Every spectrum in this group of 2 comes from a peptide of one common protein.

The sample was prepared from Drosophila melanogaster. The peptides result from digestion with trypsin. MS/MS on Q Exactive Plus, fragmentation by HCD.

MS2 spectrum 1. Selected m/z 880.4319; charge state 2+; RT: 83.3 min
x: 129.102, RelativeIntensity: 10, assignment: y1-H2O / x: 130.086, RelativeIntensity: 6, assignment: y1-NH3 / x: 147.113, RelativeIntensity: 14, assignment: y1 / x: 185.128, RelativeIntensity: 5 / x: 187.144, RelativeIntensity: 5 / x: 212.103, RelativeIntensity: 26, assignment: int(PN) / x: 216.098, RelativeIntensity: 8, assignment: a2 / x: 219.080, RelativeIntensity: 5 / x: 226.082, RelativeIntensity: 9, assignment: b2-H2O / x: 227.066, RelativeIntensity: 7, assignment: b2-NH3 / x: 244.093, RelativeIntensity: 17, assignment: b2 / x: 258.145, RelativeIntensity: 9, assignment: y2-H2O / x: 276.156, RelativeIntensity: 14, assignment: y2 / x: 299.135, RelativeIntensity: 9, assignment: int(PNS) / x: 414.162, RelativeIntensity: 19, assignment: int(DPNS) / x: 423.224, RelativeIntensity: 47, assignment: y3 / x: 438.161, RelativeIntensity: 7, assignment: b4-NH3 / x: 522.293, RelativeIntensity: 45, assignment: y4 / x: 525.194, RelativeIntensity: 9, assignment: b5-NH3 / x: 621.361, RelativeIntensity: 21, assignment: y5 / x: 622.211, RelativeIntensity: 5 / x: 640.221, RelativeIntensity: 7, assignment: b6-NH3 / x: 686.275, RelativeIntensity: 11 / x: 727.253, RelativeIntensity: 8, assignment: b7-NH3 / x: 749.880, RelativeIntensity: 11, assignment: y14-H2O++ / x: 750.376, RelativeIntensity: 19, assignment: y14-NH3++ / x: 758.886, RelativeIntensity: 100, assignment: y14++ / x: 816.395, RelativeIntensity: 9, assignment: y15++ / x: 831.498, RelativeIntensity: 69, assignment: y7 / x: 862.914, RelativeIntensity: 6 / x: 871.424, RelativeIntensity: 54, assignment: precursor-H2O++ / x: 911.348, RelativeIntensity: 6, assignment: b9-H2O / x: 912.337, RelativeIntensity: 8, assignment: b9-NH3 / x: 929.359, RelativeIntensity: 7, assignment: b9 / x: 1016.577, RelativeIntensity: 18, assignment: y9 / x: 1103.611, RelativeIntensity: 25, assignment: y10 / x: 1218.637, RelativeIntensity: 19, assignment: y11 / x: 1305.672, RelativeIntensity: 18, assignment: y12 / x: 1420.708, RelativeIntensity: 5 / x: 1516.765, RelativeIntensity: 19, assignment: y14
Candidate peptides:
- QDPNSDSGQPIVVFEK - near certain, 99%

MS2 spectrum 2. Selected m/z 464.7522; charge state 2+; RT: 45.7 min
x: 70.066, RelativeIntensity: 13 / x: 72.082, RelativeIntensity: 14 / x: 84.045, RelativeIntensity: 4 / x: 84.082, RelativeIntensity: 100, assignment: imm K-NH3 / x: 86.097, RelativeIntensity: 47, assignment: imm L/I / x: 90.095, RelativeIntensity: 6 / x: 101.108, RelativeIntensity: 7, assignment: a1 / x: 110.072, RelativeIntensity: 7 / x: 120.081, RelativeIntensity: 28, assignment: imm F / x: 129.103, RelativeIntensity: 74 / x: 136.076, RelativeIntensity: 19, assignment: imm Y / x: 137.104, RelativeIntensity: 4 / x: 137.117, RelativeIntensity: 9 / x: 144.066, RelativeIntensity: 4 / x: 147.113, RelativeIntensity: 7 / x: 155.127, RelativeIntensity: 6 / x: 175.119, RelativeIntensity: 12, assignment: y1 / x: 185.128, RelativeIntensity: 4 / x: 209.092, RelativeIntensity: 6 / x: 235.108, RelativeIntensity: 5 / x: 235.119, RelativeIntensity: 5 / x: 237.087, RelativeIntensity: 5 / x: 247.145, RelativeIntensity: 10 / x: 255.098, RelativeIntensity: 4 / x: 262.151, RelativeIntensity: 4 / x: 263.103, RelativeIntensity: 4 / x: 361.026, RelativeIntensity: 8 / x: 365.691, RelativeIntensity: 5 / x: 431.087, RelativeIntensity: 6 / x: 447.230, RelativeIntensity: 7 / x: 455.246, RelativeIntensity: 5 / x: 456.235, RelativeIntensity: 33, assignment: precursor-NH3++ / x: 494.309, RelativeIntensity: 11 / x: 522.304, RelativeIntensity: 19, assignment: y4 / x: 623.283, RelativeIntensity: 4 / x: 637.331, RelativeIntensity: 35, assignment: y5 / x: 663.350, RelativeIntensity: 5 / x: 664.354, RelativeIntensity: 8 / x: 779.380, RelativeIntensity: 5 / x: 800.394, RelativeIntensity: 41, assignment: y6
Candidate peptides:
- KYDSLFR - very likely, 90%

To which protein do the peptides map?
LD31822p (Nepl3, Q9VMU6).

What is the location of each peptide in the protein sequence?
QDPNSDSGQPIVVFEK (159-174), KYDSLFR (175-181).

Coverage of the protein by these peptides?
They cover 4% of the protein, 23 of its 629 residues.